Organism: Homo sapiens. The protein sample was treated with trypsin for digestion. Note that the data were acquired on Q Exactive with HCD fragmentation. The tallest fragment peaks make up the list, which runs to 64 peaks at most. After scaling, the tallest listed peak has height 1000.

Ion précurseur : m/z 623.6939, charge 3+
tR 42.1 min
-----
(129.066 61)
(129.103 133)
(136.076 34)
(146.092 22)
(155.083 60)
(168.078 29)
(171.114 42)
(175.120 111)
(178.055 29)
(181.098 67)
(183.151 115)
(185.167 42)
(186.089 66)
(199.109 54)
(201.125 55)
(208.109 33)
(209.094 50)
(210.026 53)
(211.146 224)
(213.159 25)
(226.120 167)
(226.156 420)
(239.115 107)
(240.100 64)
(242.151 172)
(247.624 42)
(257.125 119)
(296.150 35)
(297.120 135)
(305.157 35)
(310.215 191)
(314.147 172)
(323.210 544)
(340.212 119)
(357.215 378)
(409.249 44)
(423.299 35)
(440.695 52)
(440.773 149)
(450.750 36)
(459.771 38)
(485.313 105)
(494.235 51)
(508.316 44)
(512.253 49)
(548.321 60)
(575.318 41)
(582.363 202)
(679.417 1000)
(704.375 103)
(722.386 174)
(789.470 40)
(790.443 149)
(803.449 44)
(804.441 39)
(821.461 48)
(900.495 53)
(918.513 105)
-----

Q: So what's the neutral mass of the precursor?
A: The value is 1868.060 Da, the product of (m/z − 1.00728) and 3.

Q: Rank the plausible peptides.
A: QGQPTPLVIQQPPKPGAL
Confidence: 0.99
Lower-ranked matches: -

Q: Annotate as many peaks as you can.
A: int GA at 129.066 | int PG at 155.083 | b2-H2O at 168.078 | int PT-CO at 171.114 | int PT-H2O at 181.098 | int PL-CO at 183.151 | int LV-CO at 185.167 | b2 at 186.089 | int PT at 199.109 | int PL at 211.146 | int LV at 213.159 | int QP at 226.120 | int PK at 226.156 | y3-H2O at 242.151 | int QQ at 257.125 | b3-NH3 at 297.120 | int PLV at 310.215 | b3 at 314.147 | int PPK at 323.210 | y7^2 at 340.212 | y4 at 357.215 | int PTPL at 409.249 | int PLVI at 423.299 | y5 at 485.313 | b5-H2O at 494.235 | int PTPLV at 508.316 | b5 at 512.253 | int PPKPGA at 548.321 | y6 at 582.363 | y7 at 679.417 | b7-H2O at 704.375 | b7 at 722.386 | y8-NH3 at 790.443 | b8-H2O at 803.449 | b8 at 821.461 | y9-NH3 at 918.513

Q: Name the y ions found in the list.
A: y4, y5, y6 and y7.

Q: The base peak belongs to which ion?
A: Ion: y7. m/z: 679.417. Corresponds to the last 7 residues (PPKPGAL), charge 1+.

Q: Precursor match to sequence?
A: By calculation the m/z is 623.6913, which means an error of +4.2 ppm.

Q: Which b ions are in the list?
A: b2, b3, b5, b7 and b8.